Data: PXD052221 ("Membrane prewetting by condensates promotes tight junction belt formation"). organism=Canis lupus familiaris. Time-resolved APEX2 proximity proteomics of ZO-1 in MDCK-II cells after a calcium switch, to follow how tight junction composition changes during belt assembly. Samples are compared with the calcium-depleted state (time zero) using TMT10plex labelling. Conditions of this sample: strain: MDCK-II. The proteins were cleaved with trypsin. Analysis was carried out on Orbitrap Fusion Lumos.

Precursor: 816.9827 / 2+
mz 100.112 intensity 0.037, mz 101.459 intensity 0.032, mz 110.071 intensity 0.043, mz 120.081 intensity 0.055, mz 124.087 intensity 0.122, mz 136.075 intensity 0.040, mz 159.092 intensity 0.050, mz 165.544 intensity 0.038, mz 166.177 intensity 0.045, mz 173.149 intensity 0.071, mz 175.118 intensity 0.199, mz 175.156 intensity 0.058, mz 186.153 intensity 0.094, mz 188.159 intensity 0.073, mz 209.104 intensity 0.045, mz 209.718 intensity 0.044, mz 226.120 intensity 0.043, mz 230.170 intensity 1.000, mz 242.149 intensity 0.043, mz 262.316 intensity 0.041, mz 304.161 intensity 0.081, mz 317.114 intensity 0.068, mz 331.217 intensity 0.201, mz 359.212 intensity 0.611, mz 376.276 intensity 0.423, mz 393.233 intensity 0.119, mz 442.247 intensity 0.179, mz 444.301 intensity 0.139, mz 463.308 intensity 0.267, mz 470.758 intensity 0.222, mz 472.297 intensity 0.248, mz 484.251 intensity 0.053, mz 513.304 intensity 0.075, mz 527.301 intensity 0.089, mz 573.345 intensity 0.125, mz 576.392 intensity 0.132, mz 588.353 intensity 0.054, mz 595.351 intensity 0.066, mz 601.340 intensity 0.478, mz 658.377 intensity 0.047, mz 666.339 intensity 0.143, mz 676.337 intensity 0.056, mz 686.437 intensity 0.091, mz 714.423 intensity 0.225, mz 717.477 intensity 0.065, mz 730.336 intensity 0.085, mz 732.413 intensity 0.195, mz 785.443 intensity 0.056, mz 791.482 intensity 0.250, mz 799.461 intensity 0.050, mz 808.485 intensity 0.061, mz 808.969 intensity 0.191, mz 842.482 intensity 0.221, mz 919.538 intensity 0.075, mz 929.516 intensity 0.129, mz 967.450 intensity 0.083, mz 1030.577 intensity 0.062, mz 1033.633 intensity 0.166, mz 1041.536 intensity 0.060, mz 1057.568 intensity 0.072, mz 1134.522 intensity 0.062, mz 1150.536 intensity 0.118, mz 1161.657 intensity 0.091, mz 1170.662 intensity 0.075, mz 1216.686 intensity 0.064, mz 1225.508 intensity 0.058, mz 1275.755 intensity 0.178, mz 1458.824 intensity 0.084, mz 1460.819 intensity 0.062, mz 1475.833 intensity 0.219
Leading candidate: [TMT6plex]-EIELQSQLSK[TMT6plex] [confident]
PTMs: a TMT 6/10/11-plex tag on the N-terminus and a TMT 6/10/11-plex tag on K10 | Calculated monoisotopic mass: 1631.9500 Da | Error: +0.5 ppm | Intensity explained: 53% | Bond coverage: 9 of 9 | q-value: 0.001 | Measured neutral mass: 1631.951 Da
Fragment assignments:
m/z 230.170: cleaved tag
m/z 359.212: b1
m/z 601.340: b3
m/z 376.276: y1
m/z 463.308: y2
m/z 791.482: y5
m/z 472.297: b2
m/z 714.423: b4
m/z 842.482: b5
m/z 331.217: a1
m/z 444.301: a2
m/z 576.392: y3
m/z 929.516: b6
m/z 573.345: a3
m/z 686.437: y4-18
m/z 1161.657: y8
m/z 1170.662: b8
m/z 919.538: y6
m/z 1057.568: b7
m/z 242.149: internal-LQ